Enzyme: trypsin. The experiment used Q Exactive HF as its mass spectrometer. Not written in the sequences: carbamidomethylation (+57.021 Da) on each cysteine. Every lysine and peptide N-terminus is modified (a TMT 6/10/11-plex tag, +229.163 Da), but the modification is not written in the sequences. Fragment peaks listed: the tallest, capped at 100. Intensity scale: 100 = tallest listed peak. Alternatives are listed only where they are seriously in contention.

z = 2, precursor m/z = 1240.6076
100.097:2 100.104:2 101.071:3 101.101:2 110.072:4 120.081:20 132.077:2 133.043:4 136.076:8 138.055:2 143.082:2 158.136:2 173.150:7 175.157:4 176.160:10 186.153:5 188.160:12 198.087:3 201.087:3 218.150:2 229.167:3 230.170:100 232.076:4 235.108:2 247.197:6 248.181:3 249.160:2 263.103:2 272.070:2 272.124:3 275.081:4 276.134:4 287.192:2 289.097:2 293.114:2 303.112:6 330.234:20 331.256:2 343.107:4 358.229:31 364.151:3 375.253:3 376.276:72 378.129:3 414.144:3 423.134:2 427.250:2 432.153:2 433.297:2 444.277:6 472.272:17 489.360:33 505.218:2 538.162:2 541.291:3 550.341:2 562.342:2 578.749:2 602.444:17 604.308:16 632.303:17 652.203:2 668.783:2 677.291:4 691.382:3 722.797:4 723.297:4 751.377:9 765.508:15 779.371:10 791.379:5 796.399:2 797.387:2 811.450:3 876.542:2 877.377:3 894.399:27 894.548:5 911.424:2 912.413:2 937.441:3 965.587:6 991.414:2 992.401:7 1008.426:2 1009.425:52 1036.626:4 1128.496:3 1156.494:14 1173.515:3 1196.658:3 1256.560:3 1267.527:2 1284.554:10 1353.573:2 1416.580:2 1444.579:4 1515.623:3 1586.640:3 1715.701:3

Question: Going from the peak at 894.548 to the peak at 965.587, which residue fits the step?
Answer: The spacing of 71.039 matches alanine (A), whose residue mass is 71.037.

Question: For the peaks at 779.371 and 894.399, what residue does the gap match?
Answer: The match is aspartate (D): gap 115.028, residue mass 115.027.

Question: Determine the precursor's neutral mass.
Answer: The value is 2479.201 Da, the product of (m/z − 1.00728) and 2.

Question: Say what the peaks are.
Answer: 376.276 y1, 489.360 y2, 602.444 y3, 765.508 y4, 894.548 y5, 965.587 y6, 1036.626 y7, 1196.658 y8, 358.229 b1, 472.272 b2, 632.303 b3, 779.371 b4, 894.399 b5, 1009.425 b6, 1156.494 b7, 1284.554 b8, 1444.579 b9, 1515.623 b10, 1715.701 b12, 876.542 y5-H2O, 877.377 b5-NH3, 991.414 b6-H2O, 992.401 b6-NH3, 1267.527 b8-NH3, 330.234 a1, 444.277 a2, 604.308 a3, 751.377 a4, 1128.496 a7, 1256.560 a8, 1416.580 a9, 143.082 int. AA, 201.087 int. AE, 232.076 int. CA, 235.108 int. FD-CO, 263.103 int. FD, 272.124 int. AAE, 275.081 int. NC, 276.134 int. FQ, 289.097 int. QC, 293.114 int. EY, 303.112 int. CAA, 364.151 int. AEY, 378.129 int. FDD, 423.134 int. CFD, 432.153 int. CAAE, 538.162 int. CFDD, 101.071 Imm-Q, 120.081 Imm-F, 133.043 Imm-C(cam), 136.076 Imm-Y, 230.170 cleaved tag

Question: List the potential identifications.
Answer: QNCFDDFQCAAEYLIK, probability 99%

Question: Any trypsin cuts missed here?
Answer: It has none.